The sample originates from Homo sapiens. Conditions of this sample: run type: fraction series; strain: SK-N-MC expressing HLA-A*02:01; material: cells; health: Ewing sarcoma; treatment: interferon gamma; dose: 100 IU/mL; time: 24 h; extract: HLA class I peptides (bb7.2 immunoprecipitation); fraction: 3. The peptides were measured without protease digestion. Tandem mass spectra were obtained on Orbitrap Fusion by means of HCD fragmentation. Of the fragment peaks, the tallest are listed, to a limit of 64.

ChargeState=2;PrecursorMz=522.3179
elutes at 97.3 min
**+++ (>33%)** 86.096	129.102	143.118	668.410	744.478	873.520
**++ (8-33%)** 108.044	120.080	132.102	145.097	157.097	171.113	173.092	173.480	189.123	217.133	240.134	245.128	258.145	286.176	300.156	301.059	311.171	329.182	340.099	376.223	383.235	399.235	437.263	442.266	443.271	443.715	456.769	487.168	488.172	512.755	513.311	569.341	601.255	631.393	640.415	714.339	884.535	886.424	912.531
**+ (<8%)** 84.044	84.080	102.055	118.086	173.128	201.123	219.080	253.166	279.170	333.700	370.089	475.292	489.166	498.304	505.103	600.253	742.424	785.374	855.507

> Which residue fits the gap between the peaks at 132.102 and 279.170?
Peak-to-peak difference 147.068; matches phenylalanine (F), residue mass 147.068.

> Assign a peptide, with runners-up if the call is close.
GLELRVPFL
Estimated confidence: very high, 99%
Could also be: none in contention

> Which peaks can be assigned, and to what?
y1 at 132.10 | y2 at 279.17 | y3 at 376.22 | y4 at 475.29 | y5 at 631.39 | y6 at 744.48 | y7 at 873.52 | y7++ at 437.26 | b2 at 171.11 | b3 at 300.16 | b5 at 569.34 | b6 at 668.41 | b7++ at 383.24 | b8 at 912.53 | b8++ at 456.77 | y7-H2O at 855.51 | a2 at 143.12 | a6 at 640.42 | a8 at 884.54 | p-H2O++ at 513.31 | int(PF-CO) at 217.13 | int(PF) at 245.13 | int(ELR) at 399.24 | int(ELRV) at 498.30 | imm E-H2O at 84.04 | imm L/I at 86.10 | imm E at 102.06 | imm F at 120.08

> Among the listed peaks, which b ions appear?
b2, b3, b5, b6, b7 and b8.